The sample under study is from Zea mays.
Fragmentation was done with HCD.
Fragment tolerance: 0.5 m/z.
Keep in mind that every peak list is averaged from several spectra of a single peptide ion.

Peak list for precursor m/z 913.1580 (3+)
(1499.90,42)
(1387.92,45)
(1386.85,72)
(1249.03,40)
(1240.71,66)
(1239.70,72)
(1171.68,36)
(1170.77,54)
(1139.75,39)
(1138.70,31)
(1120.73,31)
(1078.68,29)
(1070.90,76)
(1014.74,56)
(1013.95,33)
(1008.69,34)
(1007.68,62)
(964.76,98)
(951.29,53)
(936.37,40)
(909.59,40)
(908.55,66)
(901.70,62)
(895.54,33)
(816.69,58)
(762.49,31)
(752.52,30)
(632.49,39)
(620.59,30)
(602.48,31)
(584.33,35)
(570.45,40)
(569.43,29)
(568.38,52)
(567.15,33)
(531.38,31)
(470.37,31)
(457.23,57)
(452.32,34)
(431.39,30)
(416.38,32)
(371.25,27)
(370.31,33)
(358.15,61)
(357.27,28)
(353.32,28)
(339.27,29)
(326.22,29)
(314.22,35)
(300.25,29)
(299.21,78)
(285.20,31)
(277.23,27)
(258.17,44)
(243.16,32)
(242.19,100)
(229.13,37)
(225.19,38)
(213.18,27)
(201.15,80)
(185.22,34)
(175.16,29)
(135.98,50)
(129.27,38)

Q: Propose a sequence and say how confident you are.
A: {"IQGVTVLVGNADALFTMVFETDRLK": 0.99}

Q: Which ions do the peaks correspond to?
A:
ion	m/z
b2-NH3+	225.19
b2+	242.19
b3+	299.21
y3+	416.38
y4+	531.38
b12++	584.33
y5+	632.49
y7+	908.55
y7+ 13C	909.59
y16++	936.37
y17++	964.76
y8+	1007.68
y8+ 13C	1008.69
y18++	1013.95
y19++	1070.90
y9+	1138.70
y21++	1170.77
y10+	1239.70
y10+ 13C	1240.71
y23++	1249.03
y11+	1386.85
y11+ 13C	1387.92
y12+	1499.90

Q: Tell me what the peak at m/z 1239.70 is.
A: Assignment for m/z 1239.70: y10+, i.e. the last 10 residues (TMVFETDRLK), charge 1+.

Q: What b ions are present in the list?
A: b2, b3 and b12.

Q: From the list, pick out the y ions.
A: y3, y4, y5, y7, y8, y9, y10, y11, y12, y16, y17, y18, y19, y21 and y23.

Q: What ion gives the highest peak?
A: m/z 242.19 = b2+; the first 2 residues (IQ), charge 1+.